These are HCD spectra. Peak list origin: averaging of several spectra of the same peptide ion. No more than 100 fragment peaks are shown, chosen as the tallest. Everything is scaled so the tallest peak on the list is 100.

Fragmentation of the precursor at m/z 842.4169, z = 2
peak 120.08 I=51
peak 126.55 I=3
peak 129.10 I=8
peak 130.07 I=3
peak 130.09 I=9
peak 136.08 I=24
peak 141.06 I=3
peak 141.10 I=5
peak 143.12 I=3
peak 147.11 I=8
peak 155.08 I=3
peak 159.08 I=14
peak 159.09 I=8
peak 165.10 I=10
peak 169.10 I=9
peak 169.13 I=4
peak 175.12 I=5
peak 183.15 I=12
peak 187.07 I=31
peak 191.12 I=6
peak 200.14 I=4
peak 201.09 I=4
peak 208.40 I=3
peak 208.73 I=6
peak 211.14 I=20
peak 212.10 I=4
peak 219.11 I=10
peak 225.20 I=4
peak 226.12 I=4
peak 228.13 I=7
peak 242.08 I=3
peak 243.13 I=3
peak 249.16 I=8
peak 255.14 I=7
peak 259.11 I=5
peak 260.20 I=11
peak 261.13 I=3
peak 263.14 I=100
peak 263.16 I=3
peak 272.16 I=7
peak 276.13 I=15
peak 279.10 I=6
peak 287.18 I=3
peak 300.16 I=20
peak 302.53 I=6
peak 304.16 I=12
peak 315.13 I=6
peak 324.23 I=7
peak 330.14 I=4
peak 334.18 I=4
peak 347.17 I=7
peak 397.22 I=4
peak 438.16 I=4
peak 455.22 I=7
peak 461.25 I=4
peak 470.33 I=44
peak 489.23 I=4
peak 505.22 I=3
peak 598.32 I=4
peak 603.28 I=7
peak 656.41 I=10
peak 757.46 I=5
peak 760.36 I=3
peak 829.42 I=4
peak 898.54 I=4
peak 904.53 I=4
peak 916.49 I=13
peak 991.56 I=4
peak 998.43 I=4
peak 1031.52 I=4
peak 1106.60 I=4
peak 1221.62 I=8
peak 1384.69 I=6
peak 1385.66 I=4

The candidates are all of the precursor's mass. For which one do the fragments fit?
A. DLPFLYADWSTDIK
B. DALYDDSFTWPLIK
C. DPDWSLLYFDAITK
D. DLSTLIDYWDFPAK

B

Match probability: 0.99
Ion assignments: imm(F) at 120.08, y4 at 470.33, b2 at 187.07, imm(Y) at 136.08, b3 at 300.16, a2 at 159.08, y2 at 260.20, y5 at 656.41, y1-NH3 at 130.09, y1 at 147.11, y1-H2O at 129.10, imm(W) at 159.09, y10 at 1221.62, a3 at 272.16, internal PLI at 324.23, y11 at 1384.69, y6 at 757.46, y8 at 991.56, y9 at 1106.60, y7 at 904.53, internal WPL at 397.22